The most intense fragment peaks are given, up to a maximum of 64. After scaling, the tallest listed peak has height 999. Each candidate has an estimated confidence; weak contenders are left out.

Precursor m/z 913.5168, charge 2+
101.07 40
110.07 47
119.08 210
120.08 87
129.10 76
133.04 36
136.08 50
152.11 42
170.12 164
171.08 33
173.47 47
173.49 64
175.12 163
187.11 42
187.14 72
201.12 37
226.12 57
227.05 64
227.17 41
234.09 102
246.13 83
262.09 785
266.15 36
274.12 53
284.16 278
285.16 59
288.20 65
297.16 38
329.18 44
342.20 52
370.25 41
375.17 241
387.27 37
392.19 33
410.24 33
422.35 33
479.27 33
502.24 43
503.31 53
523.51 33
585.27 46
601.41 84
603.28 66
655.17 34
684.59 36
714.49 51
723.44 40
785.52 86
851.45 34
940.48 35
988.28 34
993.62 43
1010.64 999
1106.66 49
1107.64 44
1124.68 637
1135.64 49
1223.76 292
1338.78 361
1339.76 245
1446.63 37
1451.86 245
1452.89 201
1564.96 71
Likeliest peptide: TC(cam)ILDVNPQALK(hib)VLR (confidence 90%)
Mods: carbamidomethylation on C2 and hydroxyisobutyrylation on K12; Molecular formula: C80H140N22O24S; Protein match: Protein PALS2 (Pals2, Q9JLB0); Residues: 444-458; Measured neutral mass: 1825.019 Da
Peak annotations:
| m/z | ion |
|---|---|
| 101.07 | imm. Q |
| 133.04 | imm. C(cam) |
| 175.12 | y1 |
| 226.12 | int. PQ |
| 227.17 | int. IL |
| 234.09 | a2 |
| 246.13 | int. C(cam)I-CO |
| 262.09 | b2 |
| 274.12 | int. C(cam)I |
| 288.20 | y2 |
| 297.16 | int. PQA |
| 342.20 | int. ILD |
| 370.25 | y3-NH3 |
| 375.17 | b3 |
| 387.27 | y3 |
| 410.24 | int. PQAL |
| 585.27 | b5-H2O |
| 601.41 | y4 |
| 603.28 | b5 |
| 714.49 | y5 |
| 785.52 | y6 |
| 993.62 | y8-NH3 |
| 1010.64 | y8 |
| 1107.64 | y9-NH3 |
| 1124.68 | y9 |
| 1223.76 | y10 |
| 1338.78 | y11 |
| 1451.86 | y12 |
| 1564.96 | y13 |

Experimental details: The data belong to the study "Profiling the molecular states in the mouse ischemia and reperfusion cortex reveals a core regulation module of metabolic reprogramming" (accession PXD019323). Taxonomy: Mus musculus. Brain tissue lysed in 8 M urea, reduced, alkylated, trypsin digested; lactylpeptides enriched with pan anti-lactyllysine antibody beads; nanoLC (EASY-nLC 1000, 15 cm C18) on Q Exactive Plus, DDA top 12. Cleavage enzyme: trypsin. Acquisition: HCD on Q Exactive Plus.